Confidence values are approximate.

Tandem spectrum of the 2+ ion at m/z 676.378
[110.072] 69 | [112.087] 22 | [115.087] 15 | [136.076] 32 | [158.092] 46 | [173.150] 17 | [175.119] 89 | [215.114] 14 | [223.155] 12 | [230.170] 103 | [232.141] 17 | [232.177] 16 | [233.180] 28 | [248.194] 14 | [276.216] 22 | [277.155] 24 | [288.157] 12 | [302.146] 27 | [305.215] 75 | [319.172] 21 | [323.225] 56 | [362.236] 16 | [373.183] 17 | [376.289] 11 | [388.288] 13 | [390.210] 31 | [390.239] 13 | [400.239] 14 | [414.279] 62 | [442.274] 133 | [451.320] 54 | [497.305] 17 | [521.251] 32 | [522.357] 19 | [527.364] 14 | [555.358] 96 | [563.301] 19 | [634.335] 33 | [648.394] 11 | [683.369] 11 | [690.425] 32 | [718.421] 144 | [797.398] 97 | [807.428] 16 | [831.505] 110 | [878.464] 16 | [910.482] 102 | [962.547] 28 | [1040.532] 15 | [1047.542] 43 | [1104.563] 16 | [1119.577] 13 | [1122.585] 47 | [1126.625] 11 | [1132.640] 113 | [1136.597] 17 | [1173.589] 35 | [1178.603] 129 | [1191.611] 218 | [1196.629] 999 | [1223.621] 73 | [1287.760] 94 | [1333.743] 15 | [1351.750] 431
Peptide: (+304.21)-HIYLMASGR (prob. 0.99)
Mods: a TMTpro tag on the N-terminus | Calculated monoisotopic mass: 1350.7403 Da | Matched intensity: 43% | Backbone bonds with an ion: 8 of 8 | Source protein: Aspartate aminotransferase (GOT1, A0A9F2N4W2) | Protein's organism: Python bivittatus | Measured neutral mass: 1350.741 Da | Residues the ladder does not order: none
Assigned peaks: 110.072 [immonium H], 112.087 [immonium R-17], 136.076 [immonium Y], 158.092 [y1-17], 175.119 [y1], 215.114 [y2-17], 232.141 [y2], 302.146 [y3-17], 305.215 [whole tag], 319.172 [y3], 373.183 [y4-17], 390.210 [y4], 390.239 [int(IYL)], 414.279 [a1], 442.274 [b1], 521.251 [y5], 527.364 [a2], 555.358 [b2], 634.335 [y6], 690.425 [a3], 718.421 [b3], 797.398 [y7], 831.505 [b4], 910.482 [y8], 962.547 [b5], 1351.750 [p]

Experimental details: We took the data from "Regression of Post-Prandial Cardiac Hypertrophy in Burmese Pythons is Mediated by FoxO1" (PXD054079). In terms of species, the sample is from Python bivittatus. Sample details: material: heart ventricle tissue; mixed: pooled feeding timepoints (TMT multiplex). Enzymatic digestion was performed using trypsin. Analysis was carried out on Q Exactive HF-X. Fragment peaks have been charge-reduced to 1+ wherever their charge could be determined.